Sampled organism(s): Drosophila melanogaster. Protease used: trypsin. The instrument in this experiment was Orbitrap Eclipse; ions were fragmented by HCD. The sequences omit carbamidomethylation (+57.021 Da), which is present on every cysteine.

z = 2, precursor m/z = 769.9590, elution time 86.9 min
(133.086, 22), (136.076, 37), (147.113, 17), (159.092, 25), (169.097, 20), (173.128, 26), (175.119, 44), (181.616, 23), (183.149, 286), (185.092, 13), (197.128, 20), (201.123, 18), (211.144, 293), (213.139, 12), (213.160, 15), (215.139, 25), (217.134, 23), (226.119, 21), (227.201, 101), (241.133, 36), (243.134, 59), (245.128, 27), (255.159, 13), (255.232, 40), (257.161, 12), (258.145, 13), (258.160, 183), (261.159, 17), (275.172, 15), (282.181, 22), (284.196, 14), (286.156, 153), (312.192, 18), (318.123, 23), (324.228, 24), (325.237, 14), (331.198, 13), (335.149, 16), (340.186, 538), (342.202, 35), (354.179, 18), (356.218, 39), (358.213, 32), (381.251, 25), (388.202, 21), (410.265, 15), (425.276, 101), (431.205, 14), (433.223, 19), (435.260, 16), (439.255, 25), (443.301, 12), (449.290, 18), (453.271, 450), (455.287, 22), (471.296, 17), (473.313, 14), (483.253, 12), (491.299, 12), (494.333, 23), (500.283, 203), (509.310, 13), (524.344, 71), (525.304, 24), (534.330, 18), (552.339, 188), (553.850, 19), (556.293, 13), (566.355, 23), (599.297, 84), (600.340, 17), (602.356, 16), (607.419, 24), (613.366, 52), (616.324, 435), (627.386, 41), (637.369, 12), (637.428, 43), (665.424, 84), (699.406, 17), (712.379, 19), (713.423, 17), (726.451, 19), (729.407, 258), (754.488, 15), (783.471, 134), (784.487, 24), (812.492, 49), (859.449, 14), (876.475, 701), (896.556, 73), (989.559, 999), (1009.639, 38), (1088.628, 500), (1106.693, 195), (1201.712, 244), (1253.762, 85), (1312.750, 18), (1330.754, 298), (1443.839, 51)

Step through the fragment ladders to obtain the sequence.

The precursor is at m/z 769.9590, its charge is 2+, and its neutral mass is 1537.903 Da.

y series read C-terminus first; origin at water plus a proton (19.018):
y1 147.113: +128.095 = K
y2 275.172: +128.059 = Q
y4 500.283: +225.111 = a gap (could be P + Q, in either order)
y5 613.366: +113.083 = L/I
y6 726.451: +113.085 = L/I
y7 783.471: +57.020 = G
y8 896.556: +113.085 = L/I
y9 1009.639: +113.083 = L/I
y10 1106.693: +97.054 = P
y11 1253.762: +147.069 = F
Gap from the last y ion to MH+: 285.15 = a gap (could be E + R, or V + W, in either order)

Here is the b series, read from the N-terminus and starting from a proton (1.007):
b2 286.156: +285.149 = a gap (could be E + R, or V + W, in either order)
b3 433.223: +147.067 = F

Combined: <gap 285.149>FPLLGLL<gap 225.111>QK. These steps give only the mass of each gap. Any L could be I.

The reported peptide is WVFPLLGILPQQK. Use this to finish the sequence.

- WV: calculated 285.148, observed 285.149
- PQ: calculated 225.111, observed 225.111
Whole peptide: calculated 1537.902 Da, measured 1537.903.

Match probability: 0.99
Fragment assignments:
147.113 y(1)
159.092 immonium W
257.161 y(2)-18
258.145 y(2)-17
258.160 a(2)
275.172 y(2)
286.156 b(2)
433.223 b(3)
483.253 y(4)-17
500.283 y(4)
553.850 y(10)^2
613.366 y(5)
627.386 y(11)^2
726.451 y(6)
783.471 y(7)
896.556 y(8)
1009.639 y(9)
1106.693 y(10)
1253.762 y(11)